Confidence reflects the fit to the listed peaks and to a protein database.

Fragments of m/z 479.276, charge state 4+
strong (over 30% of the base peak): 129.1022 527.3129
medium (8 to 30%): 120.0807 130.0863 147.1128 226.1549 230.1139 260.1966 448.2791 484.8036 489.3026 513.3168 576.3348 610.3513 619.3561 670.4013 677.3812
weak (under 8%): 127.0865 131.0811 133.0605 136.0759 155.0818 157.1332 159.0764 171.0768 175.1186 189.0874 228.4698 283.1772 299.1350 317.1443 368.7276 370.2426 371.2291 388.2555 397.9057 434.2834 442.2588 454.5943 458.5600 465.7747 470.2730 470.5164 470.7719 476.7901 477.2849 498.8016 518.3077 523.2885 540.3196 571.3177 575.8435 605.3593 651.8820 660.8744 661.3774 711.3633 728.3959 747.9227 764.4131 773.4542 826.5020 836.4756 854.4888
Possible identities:
  TGPKPVRFLGPSTSTQIK	near certain
Mods: none; Elemental formula: C86H144N24O25; Calculated monoisotopic mass: 1913.0734 Da; Explained intensity: 72%; Cleavages seen: 12 of 17; Protein: BTB/POZ domain-containing protein KCTD18 (KCTD18, Q6PI47)
Annotation:
ion	m/z
Imm-F	120.08
internal-GP-CO	127.09
y1-H2O	129.10
y1-NH3	130.09
a2	131.08
y1	147.11
internal-GP	155.08
b2	159.08
internal-ST-H2O	171.08
internal-ST	189.09
internal-PK	226.15
internal-TQ	230.11
y2	260.20
internal-GPK	283.18
internal-STQ-H2O	299.14
internal-STQ	317.14
b7++	368.73
y3-H2O	370.24
y3-NH3	371.23
y3	388.26
b8++	442.26
y4	489.30
b9++	498.80
b10-H2O++	518.31
b10++	527.31
b11++	575.84
y5	576.33
b12-H2O++	610.35
b12++	619.36
b13-H2O++	660.87
b13-H2O++ 13C	661.38
internal-PVRFLG	670.40
y6	677.38
y7	764.41

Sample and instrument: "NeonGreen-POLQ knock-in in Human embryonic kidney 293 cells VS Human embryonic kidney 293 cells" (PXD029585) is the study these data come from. The sample was sourced from Homo sapiens. Protease: trypsin. Run on Orbitrap Exploris 480, fragmented with HCD.